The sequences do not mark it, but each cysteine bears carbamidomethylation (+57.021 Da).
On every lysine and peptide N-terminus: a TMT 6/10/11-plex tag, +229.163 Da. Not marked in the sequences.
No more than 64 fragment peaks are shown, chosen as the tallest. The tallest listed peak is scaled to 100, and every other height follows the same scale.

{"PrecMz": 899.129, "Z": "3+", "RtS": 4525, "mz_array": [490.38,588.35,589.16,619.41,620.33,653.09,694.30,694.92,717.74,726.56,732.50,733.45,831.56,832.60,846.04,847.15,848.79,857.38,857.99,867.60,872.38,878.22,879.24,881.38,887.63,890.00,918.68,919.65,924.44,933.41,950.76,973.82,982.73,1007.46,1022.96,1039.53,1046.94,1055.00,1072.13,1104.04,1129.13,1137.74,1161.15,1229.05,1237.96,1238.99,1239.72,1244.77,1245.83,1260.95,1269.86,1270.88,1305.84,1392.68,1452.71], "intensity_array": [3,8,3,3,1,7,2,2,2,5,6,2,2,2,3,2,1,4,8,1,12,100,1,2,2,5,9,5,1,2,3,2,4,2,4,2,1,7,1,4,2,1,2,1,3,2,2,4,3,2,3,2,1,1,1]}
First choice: ENDKTEEM[+15.9949]PNDSVLENK (0.99)
Chemical formula: C104[13C]12H190N25[15N]3O42S; Calculated mass: 2694.3627 Da; Bond coverage: 7 of 16; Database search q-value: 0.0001; Species: Homo sapiens; Measured neutral mass: 2694.365 Da; Residues whose order the peaks leave open: E1-D3, K4-E7, P9-D11, S12-V13, N16-K17
Peak identities: 490.38 y2, 588.35 b3, 589.16 b3 isotope, 619.41 y3, 620.33 y3 isotope, 653.09 b7^2, 726.56 b8^2, 732.50 y4, 733.45 y4 isotope, 918.68 y6, 919.65 y6 isotope, 982.73 b13^2, 1244.77 y9, 1245.83 y9 isotope

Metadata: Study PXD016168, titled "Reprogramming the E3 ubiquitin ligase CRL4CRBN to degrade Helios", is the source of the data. Species sampled: Homo sapiens. Sample details: run type: fraction series; strain: Jurkat; material: cells; health: T-cell acute lymphoblastic leukemia cell line; time: 4 hours; tmt channels: vehicle (DMSO) x3, ALV1 1 µM, ALV2 1 µM; fraction: 14. Peptides were generated by digestion with trypsin. Mass spectrometer Orbitrap Fusion Lumos, fragmentation CID. Low-resolution MS/MS; allow 0.5 m/z on fragment masses.